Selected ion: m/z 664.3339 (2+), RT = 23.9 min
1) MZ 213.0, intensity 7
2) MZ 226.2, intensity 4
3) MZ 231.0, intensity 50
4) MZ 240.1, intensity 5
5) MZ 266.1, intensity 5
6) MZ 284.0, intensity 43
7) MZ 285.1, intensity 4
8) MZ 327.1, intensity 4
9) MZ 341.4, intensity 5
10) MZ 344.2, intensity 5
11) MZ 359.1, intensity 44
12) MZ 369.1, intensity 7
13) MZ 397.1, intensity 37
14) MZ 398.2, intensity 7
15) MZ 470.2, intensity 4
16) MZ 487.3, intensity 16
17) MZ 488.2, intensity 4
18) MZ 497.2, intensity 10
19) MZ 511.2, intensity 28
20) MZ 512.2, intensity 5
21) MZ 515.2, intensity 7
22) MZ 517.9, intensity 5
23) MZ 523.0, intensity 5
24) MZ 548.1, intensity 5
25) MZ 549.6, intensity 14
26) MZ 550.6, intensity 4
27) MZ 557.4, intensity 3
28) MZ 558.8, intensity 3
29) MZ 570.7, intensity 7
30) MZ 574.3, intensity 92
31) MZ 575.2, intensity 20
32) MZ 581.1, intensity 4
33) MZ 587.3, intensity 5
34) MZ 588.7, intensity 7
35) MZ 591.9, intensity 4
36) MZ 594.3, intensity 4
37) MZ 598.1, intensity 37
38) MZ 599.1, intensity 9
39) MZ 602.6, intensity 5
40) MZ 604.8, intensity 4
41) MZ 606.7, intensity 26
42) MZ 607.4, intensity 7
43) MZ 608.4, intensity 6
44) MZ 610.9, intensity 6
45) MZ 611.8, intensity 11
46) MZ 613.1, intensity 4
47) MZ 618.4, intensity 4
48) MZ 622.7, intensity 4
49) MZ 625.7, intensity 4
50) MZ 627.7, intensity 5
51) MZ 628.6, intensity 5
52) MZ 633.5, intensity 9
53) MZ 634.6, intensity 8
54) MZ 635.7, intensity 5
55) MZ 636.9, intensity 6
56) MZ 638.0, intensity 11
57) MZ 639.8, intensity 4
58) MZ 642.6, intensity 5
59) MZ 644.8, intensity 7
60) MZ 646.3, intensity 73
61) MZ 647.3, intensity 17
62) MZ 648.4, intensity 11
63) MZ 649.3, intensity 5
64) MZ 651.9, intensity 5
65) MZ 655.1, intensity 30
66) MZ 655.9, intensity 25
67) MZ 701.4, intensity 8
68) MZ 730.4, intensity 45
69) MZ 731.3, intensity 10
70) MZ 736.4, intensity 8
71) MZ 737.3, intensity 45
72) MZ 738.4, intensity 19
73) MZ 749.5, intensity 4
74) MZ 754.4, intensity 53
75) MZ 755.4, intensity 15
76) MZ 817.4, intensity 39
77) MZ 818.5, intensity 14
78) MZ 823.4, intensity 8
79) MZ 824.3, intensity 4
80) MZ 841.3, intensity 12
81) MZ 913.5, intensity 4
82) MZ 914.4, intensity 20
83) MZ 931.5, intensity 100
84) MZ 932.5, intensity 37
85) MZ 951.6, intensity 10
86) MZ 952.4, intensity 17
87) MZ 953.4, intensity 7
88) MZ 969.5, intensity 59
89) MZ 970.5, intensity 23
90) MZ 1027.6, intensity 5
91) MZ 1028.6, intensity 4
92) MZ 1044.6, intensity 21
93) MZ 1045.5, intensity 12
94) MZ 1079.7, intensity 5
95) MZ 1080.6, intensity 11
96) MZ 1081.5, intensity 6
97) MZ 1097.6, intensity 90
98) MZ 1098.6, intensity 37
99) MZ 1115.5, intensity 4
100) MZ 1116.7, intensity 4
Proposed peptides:
* DPALNSGVSQKPD: 90%
Modified residues: none
Backbone bonds with an ion: 10 of 12
Taxon: Homo sapiens
Precursor neutral mass: 1326.653 Da
Cleavage: one end was not made by the enzyme
Residues whose order the peaks leave open: G7-V8, P12-D13
Assignments: 231.0 [y2]; 266.1 [b3-H2O]; 284.0 [b3]; 359.1 [y3]; 369.1 [a4]; 397.1 [b4]; 398.2 [b4 iso1]; 470.2 [y4-NH3]; 487.3 [y4]; 488.2 [y4 iso1]; 511.2 [b5]; 512.2 [b5 iso1]; 574.3 [y5]; 575.2 [y5 iso1]; 598.1 [b6]; 599.1 [b6 iso1]; 606.7 [y12²⁺]; 730.4 [y7]; 731.3 [y7 iso1]; 736.4 [b8-H2O]; 754.4 [b8]; 755.4 [b8 iso1]; 817.4 [y8]; 818.5 [y8 iso1]; 823.4 [b9-H2O]; 841.3 [b9]; 913.5 [y9-H2O]; 914.4 [y9-NH3]; 931.5 [y9]; 932.5 [y9 iso1]; 951.6 [b10-H2O]; 952.4 [b10-NH3]; 953.4 [b10-NH3 iso1]; 969.5 [b10]; 970.5 [b10 iso1]; 1044.6 [y10]; 1045.5 [y10 iso1]; 1080.6 [b11-NH3]; 1081.5 [b11-NH3 iso1]; 1097.6 [b11]; 1098.6 [b11 iso1]; 1115.5 [y11]

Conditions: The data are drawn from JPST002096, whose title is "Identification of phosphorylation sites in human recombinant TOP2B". Sample species: Homo sapiens. The sample: strain: HEK293 (protein source); material: recombinant deubiquitinated TOP2B protein, gel band; method: nano C18 LC-MS/MS, LTQ-Orbitrap Velos Pro, CID top-10. The peptides come from proteins digested with trypsin. Fragmentation type: CID. Expect fragment mass errors of up to 0.5 m/z.